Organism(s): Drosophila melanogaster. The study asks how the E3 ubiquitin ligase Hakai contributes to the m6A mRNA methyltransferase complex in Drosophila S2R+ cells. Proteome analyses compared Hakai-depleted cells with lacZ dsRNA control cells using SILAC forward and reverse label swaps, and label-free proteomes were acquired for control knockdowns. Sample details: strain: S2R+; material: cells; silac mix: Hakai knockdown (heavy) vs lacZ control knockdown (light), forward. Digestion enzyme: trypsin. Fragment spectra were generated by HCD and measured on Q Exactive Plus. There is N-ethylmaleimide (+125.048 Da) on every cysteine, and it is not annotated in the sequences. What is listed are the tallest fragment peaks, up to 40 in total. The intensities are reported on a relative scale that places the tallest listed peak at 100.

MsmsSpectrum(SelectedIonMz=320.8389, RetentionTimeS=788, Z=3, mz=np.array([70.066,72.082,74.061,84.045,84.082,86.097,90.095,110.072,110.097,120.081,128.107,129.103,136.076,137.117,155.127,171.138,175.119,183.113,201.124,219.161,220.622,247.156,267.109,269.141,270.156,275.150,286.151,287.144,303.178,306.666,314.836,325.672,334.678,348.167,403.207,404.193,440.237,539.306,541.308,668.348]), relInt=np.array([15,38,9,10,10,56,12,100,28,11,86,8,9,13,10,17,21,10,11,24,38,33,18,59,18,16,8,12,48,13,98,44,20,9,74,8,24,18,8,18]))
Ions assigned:
m/z 110.072: H immonium
m/z 314.836: p-H2O+++
m/z 128.107: a1+
m/z 403.207: y6++
m/z 269.141: y6+++
m/z 86.097: L/I immonium
m/z 303.178: y2+
m/z 325.672: y5-H2O++
m/z 72.082: V immonium
m/z 220.622: y3++
m/z 440.237: y3+
m/z 175.119: y1+
m/z 334.678: y5++
m/z 539.306: y4+
m/z 668.348: y5+
m/z 267.109: int. HE
m/z 270.156: y4++
m/z 275.150: b2-H2O+
m/z 84.045: E-H2O immonium
m/z 404.193: b3-H2O+
m/z 286.151: y2-NH3+
First choice: [Acetyl]-LHEVHQR - high, 90%
Modifications: acetylation on the N-terminus
Elemental formula: C41H65N15O12
Monoisotopic mass: 959.4937 Da
Error: +1.2 ppm
Matched intensity: 76%
From protein: Nuclear pore complex protein Nup58 (Nup58, Q9VDV3)
Organism: Drosophila melanogaster
Residues whose order the peaks leave open: none